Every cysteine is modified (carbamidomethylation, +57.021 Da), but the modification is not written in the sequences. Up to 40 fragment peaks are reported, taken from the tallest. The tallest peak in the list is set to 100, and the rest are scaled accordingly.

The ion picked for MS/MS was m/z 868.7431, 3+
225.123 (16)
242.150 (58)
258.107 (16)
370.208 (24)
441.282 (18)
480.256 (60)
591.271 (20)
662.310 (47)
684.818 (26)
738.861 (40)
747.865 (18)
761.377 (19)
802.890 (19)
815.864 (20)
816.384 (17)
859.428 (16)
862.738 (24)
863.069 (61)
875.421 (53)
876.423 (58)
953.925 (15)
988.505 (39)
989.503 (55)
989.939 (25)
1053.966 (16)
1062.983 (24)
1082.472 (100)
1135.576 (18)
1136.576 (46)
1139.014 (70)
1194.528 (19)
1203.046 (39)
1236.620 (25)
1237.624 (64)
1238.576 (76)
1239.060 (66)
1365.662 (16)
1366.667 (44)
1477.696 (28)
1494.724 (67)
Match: KAQLGEAFEFDRETYHSDGTFR
ID confidence: strong
Modifications: none
Formula: C115H166N32O38
Mass error: +1.3 ppm
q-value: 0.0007
Measured neutral mass: 2603.207 Da
Ions assigned:
225.123 (16) "unassigned"
242.150 (58) "unassigned"
258.107 (16) "GEA internal"
370.208 (24) "unassigned"
441.282 (18) "b(4)"
480.256 (60) "y(4)"
591.271 (20) "unassigned"
662.310 (47) "unassigned"
684.818 (26) "y(11)^2"
738.861 (40) "unassigned"
747.865 (18) "unassigned"
761.377 (19) "b(13)^2"
802.890 (19) "b(14)-H2O^2"
815.864 (20) "y(13)^2"
816.384 (17) "unassigned"
859.428 (16) "unassigned"
862.738 (24) "p-H2O^3"
863.069 (61) "p-NH3^3"
875.421 (53) "unassigned"
876.423 (58) "unassigned"
953.925 (15) "y(15)^2"
988.505 (39) "unassigned"
989.503 (55) "unassigned"
989.939 (25) "unassigned"
1053.966 (16) "y(17)^2"
1062.983 (24) "b(18)^2"
1082.472 (100) "y(18)^2"
1135.576 (18) "unassigned"
1136.576 (46) "unassigned"
1139.014 (70) "y(19)^2"
1194.528 (19) "y(10)-H2O"
1203.046 (39) "y(20)^2"
1236.620 (25) "unassigned"
1237.624 (64) "unassigned"
1238.576 (76) "y(21)^2"
1239.060 (66) "unassigned"
1365.662 (16) "unassigned"
1366.667 (44) "unassigned"
1477.696 (28) "unassigned"
1494.724 (67) "unassigned"
Another precursor seems to contribute: IQQETFLNVADNSGAK, 2+, precursor 867.94. Ions: b(2) 242.15, b(3) 370.21, y(6) 591.27, y(7) 662.31, y(9) 875.42, y(10) 988.51, y(11) 1135.58, y(12) 1236.62, y(13) 1365.66

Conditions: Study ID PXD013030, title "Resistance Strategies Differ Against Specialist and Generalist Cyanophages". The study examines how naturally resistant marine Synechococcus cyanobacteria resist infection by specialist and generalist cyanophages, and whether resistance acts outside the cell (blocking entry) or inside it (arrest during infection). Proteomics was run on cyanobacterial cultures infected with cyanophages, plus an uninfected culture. Sample conditions: organism: Synechococcus; treatment: cyanophage infection. Enzymatic digestion was performed using trypsin. The measurements used Q Exactive as the mass spectrometer and HCD for fragmentation.